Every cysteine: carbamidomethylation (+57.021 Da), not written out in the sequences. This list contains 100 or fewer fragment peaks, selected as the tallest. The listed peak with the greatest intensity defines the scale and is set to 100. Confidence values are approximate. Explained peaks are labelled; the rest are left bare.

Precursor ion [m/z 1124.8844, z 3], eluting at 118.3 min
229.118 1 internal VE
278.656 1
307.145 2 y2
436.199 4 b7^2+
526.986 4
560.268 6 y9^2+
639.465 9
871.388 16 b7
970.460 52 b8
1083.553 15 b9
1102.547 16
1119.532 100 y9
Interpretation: [+43.0058]-REEEANVVLTGTVEEILNVDPVQHTYSCK
P(correct): 0.35
Other possibilities: none in contention
Precursor neutral mass: 3371.631 Da

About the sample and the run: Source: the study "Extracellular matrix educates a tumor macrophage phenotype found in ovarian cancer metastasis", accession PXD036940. The sample derives from Homo sapiens. Experimental condition: clinical group: ovarian cancer metastasis; extract: ECM enrichment, urea solubilization, trypsin digest. Digestion was done with trypsin. Measured on Q Exactive.